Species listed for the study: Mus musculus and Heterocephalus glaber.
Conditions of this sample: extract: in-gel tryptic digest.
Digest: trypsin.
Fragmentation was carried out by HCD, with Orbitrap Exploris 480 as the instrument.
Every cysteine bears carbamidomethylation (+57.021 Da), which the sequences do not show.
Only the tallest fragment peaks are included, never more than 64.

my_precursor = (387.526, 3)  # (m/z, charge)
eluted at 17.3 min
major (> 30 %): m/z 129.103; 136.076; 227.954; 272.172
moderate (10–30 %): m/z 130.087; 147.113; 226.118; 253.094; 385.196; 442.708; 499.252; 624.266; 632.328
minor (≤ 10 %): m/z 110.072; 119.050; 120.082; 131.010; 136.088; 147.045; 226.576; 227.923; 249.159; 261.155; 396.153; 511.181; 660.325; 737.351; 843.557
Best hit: YIDHEELNK
ID confidence: 99%
Also possible: none
Modifications: none
Formula: C51H77N13O18
Calculated mass: 1159.5510 Da
Matched intensity: 61%
Cleavages seen: 6 of 8
Precursor neutral mass: 1159.556 Da
Order taken from the database: E5-L7
Fragment assignments: 110.072 = imm(H), 129.103 = y1-H2O, 130.087 = y1-NH3, 136.076 = imm(Y), 147.113 = y1, 249.159 = a2, 253.094 = int(DH), 261.155 = y2, 385.196 = y6++, 396.153 = int(HEE), 442.708 = y7++, 499.252 = y8++, 511.181 = int(DHEE), 632.328 = y5